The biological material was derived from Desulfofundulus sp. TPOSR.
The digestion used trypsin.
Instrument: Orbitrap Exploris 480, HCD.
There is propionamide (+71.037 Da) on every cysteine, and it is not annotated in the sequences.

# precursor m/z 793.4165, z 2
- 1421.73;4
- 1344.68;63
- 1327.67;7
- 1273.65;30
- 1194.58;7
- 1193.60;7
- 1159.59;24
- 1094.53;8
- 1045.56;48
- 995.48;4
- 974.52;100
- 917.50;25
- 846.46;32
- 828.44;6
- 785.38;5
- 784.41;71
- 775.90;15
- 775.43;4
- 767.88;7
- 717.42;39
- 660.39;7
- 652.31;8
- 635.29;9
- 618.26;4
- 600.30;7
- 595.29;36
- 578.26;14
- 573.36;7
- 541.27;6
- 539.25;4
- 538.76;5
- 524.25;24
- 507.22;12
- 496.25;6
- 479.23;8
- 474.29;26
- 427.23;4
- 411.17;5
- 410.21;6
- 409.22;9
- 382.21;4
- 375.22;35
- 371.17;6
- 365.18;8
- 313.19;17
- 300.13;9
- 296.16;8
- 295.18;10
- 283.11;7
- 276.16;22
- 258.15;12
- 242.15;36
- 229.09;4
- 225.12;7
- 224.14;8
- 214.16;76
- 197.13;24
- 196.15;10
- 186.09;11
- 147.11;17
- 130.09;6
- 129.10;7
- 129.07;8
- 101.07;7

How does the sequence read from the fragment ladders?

The precursor ion (m/z 793.4165, charge 2+) has a neutral mass of 1584.818 Da.

y ions, from the C-terminus, starting at water plus a proton (19.018):
y1 147.11: +128.09 = K
y2 276.16: +129.05 = E
y3 375.22: +99.06 = V
y4 474.29: +99.07 = V
y5 573.36: +99.07 = V
y6 660.39: +87.03 = S
y7 717.42: +57.03 = G
y8 846.46: +129.04 = E
y9 917.50: +71.04 = A
y10 974.52: +57.02 = G
y11 1045.56: +71.04 = A
y12 1159.59: +114.03 = N
y13 1273.65: +114.06 = N
y14 1344.68: +71.03 = A
From the last y ion to the intact peptide (MH+): 241.15 = tentatively L/I + Q, order unknown

With a proton (1.007) as the starting point, the b ladder from the N-terminus reads:
b2 242.15: +241.14 = tentatively L/I + Q, order unknown
b3 313.19: +71.04 = A
b4 427.23: +114.04 = N
b5 541.27: +114.04 = N

That gives (241.14 Da)ANNAGAEGSVVVEK; these steps do not settle the rest.

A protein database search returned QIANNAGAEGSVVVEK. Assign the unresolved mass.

Gap 241.14 -> QI (241.143)
The whole peptide comes to 1584.811 Da, against 1584.818 measured.

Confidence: almost certain
Peak labels: {"y10": 974.52, "a2": 214.16, "p-H2O++": 784.41, "y14": 1344.68, "y11": 1045.56, "y7": 717.42, "b2": 242.15, "b6-NH3": 595.29, "y3": 375.22, "y8": 846.46, "y13": 1273.65, "y4": 474.29, "y9": 917.50, "b5-NH3": 524.25, "y12": 1159.59, "y2": 276.16, "y1": 147.11, "b3": 313.19, "y2-H2O": 258.15, "int(AN)": 186.09, "b3-H2O": 295.18, "int(ANN)": 300.13, "b4-H2O": 409.22, "b2-H2O": 224.14, "b3-NH3": 296.16, "int(AG)": 129.07, "b12-H2O": 1094.53, "b7-NH3": 652.31, "a1": 101.07, "b2-NH3": 225.12, "y1-H2O": 129.10, "y6": 660.39, "y5": 573.36, "b13-NH3": 1194.58, "b13-H2O": 1193.60, "b4-NH3": 410.21, "y1-NH3": 130.09, "b5": 541.27, "y8-H2O": 828.44, "int(ANNA)": 371.17, "int(NN)": 229.09, "b4": 427.23}